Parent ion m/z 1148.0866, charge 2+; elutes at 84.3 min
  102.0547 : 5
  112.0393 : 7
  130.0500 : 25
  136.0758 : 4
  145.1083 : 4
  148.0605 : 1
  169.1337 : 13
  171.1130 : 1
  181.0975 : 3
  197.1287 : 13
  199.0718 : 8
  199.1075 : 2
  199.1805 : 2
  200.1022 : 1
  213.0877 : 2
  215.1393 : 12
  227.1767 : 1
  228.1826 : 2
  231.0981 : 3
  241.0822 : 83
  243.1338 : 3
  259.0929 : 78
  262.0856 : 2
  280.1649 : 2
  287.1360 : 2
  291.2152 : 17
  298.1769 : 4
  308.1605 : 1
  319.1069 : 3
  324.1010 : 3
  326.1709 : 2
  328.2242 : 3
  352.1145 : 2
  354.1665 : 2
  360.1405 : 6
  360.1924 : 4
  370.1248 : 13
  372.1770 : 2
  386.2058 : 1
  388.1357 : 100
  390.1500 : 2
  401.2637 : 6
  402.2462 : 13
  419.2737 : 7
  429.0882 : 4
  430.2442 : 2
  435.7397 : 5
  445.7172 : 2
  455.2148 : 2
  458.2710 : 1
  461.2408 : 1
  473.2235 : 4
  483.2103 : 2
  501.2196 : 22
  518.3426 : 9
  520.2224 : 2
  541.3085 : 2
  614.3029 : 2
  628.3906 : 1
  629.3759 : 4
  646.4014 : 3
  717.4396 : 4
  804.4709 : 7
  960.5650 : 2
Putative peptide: [+42.0106]-SEEIITPVYC[+57.0215]TGVSAQVQK[+144.1021], probability 0.99
Formula: C97[13C]3H163N24[15N]O34S | Calculated mass: 2294.1586 Da | Error: +0.0 ppm | Backbone bonds with an ion: 12 of 18 | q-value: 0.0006 | Protein match: Calpain-1 catalytic subunit (CAPN1, P07384) | Residues: 2-20 | Species: Homo sapiens
Peak labels:
ion	m/z
a1	102.0547
b1	130.0500
immonium Y	136.0758
whole tag	145.1083
PV-CO internal	169.1337
TP-CO internal	171.1130
TP-H2O internal	181.0975
PV internal	197.1287
TP internal	199.1075
II-CO internal	199.1805
AQ internal	200.1022
IT internal	215.1393
II internal	227.1767
a2	231.0981
b2-H2O	241.0822
EI internal	243.1338
b2	259.0929
C[+57.0215]T internal	262.0856
TPV-H2O internal	280.1649
SAQ internal	287.1360
y1	291.2152
TPV internal	298.1769
C[+57.0215]TG internal	319.1069
YC[+57.0215] internal	324.1010
IIT internal	328.2242
EEI-H2O internal	354.1665
a3	360.1405
PVY internal	360.1924
b3-H2O	370.1248
EEI internal	372.1770
VSAQ internal	386.2058
b3	388.1357
y2-H2O	401.2637
y2-NH3	402.2462
y2	419.2737
TPVY internal	461.2408
a4	473.2235
b4-H2O	483.2103
b4	501.2196
y3	518.3426
PVYC[+57.0215] internal	520.2224
b5	614.3029
y4-H2O	628.3906
y4-NH3	629.3759
y4	646.4014
y5	717.4396
y6	804.4709
y8	960.5650

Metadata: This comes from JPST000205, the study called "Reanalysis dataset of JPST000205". Sample source (organism): Homo sapiens. iTRAQ 4-plex labelled peptides from HCT116 clones, SCX fractionation, reversed-phase LC-MS/MS on LTQ Orbitrap Velos with HCD (and CID) fragmentation. Conditions of this sample: strain: HCT116; material: cells; health: colorectal cancer; itraq mix: metastatic clone (116, 117) vs non-metastatic parent clone (114, 115). Protease: trypsin. The measurements were made on LTQ Orbitrap Velos.